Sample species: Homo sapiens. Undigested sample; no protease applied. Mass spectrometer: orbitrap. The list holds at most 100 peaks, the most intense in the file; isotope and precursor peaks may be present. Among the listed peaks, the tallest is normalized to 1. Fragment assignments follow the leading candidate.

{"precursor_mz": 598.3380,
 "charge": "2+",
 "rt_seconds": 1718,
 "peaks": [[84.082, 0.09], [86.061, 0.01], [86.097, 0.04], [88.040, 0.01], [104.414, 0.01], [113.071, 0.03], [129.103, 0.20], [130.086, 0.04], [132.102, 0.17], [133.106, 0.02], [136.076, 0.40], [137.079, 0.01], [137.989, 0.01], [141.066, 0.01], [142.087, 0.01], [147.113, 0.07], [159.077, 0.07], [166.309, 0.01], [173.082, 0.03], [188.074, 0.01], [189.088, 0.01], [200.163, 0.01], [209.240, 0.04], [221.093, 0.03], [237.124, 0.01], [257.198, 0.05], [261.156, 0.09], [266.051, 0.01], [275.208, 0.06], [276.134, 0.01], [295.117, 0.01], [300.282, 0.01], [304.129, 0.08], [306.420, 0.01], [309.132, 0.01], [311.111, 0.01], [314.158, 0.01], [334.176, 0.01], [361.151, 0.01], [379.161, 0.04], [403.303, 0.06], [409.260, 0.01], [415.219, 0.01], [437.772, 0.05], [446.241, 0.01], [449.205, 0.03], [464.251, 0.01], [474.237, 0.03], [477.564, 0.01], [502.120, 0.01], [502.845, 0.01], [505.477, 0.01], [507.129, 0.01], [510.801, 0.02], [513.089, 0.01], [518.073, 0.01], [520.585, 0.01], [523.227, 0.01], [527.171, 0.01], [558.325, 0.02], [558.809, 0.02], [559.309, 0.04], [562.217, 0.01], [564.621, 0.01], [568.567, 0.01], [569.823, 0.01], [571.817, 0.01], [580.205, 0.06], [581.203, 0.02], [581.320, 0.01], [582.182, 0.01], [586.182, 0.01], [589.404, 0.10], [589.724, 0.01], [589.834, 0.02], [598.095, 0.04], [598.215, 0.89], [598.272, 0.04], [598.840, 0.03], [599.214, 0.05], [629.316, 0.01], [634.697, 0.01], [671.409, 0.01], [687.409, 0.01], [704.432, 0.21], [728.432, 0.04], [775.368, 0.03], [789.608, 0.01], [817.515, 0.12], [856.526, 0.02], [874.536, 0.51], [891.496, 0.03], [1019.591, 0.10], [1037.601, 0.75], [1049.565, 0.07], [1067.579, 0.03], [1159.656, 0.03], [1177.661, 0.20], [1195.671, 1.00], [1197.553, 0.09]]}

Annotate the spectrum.
147.113: y1, 275.208: y2, 403.303: y3, 589.404: y5, 704.432: y6, 817.515: y7, 409.260: y7++, 874.536: y8, 437.772: y8++, 1037.601: y9, 569.823: y10++, 159.077: b2, 379.161: b4, 1049.565: b10, 129.103: y1-H2O, 130.086: y1-NH3, 257.198: y2-H2O, 687.409: y6-NH3, 856.526: y8-H2O, 1019.591: y9-H2O, 141.066: b2-H2O, 304.129: b3-H2O, 361.151: b4-H2O, 474.237: b5-H2O, 775.368: b8-H2O, 1195.671: parent, 221.093: YG internal, 334.176: YGL internal, 415.219: LDSV internal, 449.205: YGLD internal, 84.082: immonium K-NH3, 86.097: immonium L/I, 88.040: immonium D, 136.076: immonium Y, 137.079: immonium Y 13C

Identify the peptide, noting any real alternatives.
GTYGLDSVKKK
Match confidence: 99%

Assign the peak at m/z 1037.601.
m/z 1037.601 = y9; the last 9 residues (YGLDSVKKK), charge 1+.